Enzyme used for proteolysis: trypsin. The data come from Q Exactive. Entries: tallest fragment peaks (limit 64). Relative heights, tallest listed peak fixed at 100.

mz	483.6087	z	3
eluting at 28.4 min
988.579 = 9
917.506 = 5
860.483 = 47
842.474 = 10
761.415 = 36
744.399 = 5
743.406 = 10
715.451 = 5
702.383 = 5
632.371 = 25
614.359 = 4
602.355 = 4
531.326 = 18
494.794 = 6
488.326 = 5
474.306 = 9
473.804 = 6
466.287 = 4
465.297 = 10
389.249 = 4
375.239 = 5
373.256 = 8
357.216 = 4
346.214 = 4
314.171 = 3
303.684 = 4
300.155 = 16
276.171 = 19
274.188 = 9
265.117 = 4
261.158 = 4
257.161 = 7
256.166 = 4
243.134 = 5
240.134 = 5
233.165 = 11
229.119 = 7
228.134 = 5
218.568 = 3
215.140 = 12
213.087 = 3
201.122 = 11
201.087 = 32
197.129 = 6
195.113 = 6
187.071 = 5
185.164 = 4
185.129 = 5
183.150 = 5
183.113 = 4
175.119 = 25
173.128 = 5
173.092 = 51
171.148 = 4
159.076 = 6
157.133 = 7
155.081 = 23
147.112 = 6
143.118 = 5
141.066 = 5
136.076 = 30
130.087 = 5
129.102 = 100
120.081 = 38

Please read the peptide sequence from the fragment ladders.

The precursor, m/z 483.6087 with charge state 3+, has neutral mass 1447.804 Da.

Reading from the C-terminal end, the y series starts at water plus a proton (19.018):
y1 175.119: +156.101 = R
y2 274.188: +99.069 = V
y3 373.256: +99.068 = V
y4 474.306: +101.050 = T
y5 531.326: +57.020 = G
y6 632.371: +101.045 = T
y7 761.415: +129.044 = E
y8 860.483: +99.068 = V
y9 988.579: +128.096 = K
The gap from the last y ion to the whole peptide (MH+) is 460.23, which corresponds to an unresolved gap

b series, N-terminal residue first, counted from a proton (1.007):
b2 201.087: +200.080 = possibly A + E, or C + P
b3 314.171: +113.084 = L/I

From b 314.171, y 988.579 and the neutral mass: 147.07 = F

Together the steps give {200.080}LFKVETGTVVR, with each open stretch written as its mass. L is written for L/I.

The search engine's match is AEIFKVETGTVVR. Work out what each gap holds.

200.080 Da is AE, whose residues add up to 200.080.
Whole peptide: calculated 1447.803 Da, measured 1447.804.

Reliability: 99%
Annotation:
120.081,immonium F
141.066,internal TG-H2O
159.076,internal TG
173.092,a2
173.128,internal TV-CO
175.119,y1
183.113,internal TV-H2O
201.087,b2
201.122,internal TV
215.140,internal EI-CO
229.119,internal VE
233.165,internal IF-CO
243.134,internal EI
257.161,y2-NH3
261.158,internal IF
274.188,y2
276.171,internal FK
314.171,b3
357.216,internal KVE
373.256,y3
375.239,internal FKV
474.306,y4
488.326,internal IFKV
494.794,y9++
531.326,y5
614.359,y6-H2O
632.371,y6
743.406,y7-H2O
761.415,y7
842.474,y8-H2O
860.483,y8
988.579,y9